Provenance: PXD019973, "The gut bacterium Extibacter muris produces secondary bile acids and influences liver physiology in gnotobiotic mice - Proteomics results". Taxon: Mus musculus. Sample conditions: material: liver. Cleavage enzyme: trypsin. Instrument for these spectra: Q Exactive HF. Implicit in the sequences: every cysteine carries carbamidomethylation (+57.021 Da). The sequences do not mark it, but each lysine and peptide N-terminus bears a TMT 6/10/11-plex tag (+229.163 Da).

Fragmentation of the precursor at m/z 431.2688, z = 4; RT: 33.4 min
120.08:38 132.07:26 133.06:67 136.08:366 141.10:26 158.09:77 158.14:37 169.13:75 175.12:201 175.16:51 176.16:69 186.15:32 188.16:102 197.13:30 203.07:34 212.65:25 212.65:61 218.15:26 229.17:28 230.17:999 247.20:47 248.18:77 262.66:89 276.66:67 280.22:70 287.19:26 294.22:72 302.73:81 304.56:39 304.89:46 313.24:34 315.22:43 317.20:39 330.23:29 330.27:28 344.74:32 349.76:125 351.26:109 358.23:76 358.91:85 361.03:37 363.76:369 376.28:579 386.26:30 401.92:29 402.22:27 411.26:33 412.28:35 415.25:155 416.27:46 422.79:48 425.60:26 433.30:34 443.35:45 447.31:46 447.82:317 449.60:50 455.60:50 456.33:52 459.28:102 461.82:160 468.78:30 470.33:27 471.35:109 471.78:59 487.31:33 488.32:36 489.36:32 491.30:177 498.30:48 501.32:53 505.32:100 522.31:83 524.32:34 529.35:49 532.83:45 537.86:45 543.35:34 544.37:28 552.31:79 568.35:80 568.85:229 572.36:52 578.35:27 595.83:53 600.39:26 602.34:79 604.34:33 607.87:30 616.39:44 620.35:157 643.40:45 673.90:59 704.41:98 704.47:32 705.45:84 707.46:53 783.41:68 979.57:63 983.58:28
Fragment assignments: whole tag (230.17), y1 (376.28), b2-NH3++ (363.76), Y immonium (136.08), y2 (491.30), b4-NH3++ (461.82), y3 (620.35), y3-H2O (602.34), b1++ (294.22), y4 (783.41), b7++ (673.90), b7+++ (449.60), b6++ (616.39), b3-NH3++ (412.28), b5-NH3++ (543.35), b6+++ (411.26), b6-NH3++ (607.87), b4++ (470.33)
Call: KRPVYEDK
Confidence: 95%
Modifications: only the fixed ones | Calculated monoisotopic mass: 1721.0444 Da | Precursor mass error: +1.0 ppm | Backbone bonds with an ion: 5 of 7 | Neutral mass: 1721.046 Da